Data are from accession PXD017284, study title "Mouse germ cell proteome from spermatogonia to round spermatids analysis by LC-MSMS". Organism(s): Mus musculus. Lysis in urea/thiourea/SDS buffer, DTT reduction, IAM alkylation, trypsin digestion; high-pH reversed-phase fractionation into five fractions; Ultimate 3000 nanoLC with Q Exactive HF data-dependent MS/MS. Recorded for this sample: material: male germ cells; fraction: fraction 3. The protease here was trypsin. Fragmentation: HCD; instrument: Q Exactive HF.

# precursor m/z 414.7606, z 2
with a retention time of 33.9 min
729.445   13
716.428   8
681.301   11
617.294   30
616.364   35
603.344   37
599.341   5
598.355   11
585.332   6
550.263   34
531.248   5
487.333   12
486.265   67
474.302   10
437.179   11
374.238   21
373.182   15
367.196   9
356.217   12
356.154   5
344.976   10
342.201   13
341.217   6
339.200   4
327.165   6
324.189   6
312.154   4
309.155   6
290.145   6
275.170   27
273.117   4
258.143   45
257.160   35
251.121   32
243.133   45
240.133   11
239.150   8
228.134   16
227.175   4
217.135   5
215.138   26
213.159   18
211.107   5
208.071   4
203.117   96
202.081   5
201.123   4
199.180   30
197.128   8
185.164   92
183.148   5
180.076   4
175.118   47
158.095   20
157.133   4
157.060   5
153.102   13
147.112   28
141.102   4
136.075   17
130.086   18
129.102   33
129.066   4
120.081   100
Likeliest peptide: VLELVQK - moderate; else VIELVQK - very weak
Peak labels (best match): {"y(1)-H2O": 129.102, "y(1)-NH3": 130.086, "y(1)": 147.112, "a(2)": 185.164, "b(2)": 213.159, "y(2)-H2O": 257.160, "y(2)-NH3": 258.143, "y(2)": 275.170, "b(3)-H2O": 324.189, "int. LVQ": 341.217, "b(3)": 342.201, "int. LEL": 356.217, "y(3)": 374.238, "y(5)-H2O": 598.355, "y(5)-NH3": 599.341, "y(5)": 616.364, "y(6)": 729.445}